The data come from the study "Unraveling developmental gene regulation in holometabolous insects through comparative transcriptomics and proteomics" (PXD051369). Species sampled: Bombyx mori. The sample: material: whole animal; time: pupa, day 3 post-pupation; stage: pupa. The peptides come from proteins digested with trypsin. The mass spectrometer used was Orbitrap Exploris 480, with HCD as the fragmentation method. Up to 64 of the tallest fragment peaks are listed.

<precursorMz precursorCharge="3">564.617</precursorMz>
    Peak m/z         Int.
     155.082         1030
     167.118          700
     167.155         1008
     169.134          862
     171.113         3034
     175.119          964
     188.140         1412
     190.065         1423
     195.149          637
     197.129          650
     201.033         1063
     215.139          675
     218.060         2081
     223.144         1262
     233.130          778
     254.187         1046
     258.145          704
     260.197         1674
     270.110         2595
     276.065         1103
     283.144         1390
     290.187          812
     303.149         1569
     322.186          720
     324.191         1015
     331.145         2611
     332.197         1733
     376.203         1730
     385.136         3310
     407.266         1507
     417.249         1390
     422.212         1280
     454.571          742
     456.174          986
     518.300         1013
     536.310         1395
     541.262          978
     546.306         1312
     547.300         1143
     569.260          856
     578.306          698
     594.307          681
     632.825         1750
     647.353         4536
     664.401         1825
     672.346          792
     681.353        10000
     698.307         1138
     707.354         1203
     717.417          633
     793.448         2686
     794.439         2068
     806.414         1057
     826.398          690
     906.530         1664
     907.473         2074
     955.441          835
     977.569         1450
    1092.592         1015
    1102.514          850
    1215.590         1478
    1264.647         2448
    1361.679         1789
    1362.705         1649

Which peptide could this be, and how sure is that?
IGC(cam)PGDDALEKEFLK
Chance of being right: 0.99

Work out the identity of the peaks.
155.082: internal PG | 171.113: b2 | 190.065: internal GC(cam)-CO | 218.060: internal GC(cam) | 258.145: internal EK | 260.197: y2 | 270.110: internal PGD | 303.149: a3 | 324.191: y5-NH3(2+) | 331.145: b3 | 385.136: internal PGDD | 407.266: y3 | 454.571: y12(3+) | 456.174: internal PGDDA | 518.300: y4-H2O | 536.310: y4 | 569.260: internal PGDDAL | 632.825: y11(2+) | 664.401: y5 | 672.346: y12-H2O(2+) | 681.353: y12(2+) | 793.448: y6 | 906.530: y7 | 977.569: y8 | 1092.592: y9 | 1264.647: y11